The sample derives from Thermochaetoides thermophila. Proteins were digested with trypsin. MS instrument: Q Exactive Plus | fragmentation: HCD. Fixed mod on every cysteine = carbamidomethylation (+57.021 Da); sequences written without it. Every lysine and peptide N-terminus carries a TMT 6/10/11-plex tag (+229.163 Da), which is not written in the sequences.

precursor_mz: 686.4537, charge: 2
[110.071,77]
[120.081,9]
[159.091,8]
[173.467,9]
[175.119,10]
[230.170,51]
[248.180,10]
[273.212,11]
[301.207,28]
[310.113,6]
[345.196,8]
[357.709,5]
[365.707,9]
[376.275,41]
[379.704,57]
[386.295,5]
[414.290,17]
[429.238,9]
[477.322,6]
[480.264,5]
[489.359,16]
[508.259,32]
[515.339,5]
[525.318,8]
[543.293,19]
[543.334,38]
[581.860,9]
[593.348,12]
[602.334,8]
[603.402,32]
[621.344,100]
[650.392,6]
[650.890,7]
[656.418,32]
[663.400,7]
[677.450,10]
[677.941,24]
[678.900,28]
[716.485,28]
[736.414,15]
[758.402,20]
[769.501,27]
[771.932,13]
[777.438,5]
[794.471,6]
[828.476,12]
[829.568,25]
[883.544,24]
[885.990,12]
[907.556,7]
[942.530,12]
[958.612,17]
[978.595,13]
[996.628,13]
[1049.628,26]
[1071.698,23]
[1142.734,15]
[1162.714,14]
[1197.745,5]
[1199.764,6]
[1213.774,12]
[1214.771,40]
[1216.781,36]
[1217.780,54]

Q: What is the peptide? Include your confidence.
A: {"ALELLNLK": "99%"}

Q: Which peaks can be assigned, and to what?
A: 230.17 tag ion; 376.28 y1+; 543.33 b3+; 603.40 y3+; 656.42 b4+; 716.49 y4+; 301.21 b1+; 769.50 b5+; 829.57 y5+; 883.54 b6+; 677.94 parent-NH3++; 1071.70 y7+; 958.61 y6+; 414.29 b2+; 489.36 y2+; 996.63 b7+; 273.21 a1+; 677.45 parent-H2O++; 525.32 b3-H2O+; 386.30 a2+; 515.34 a3+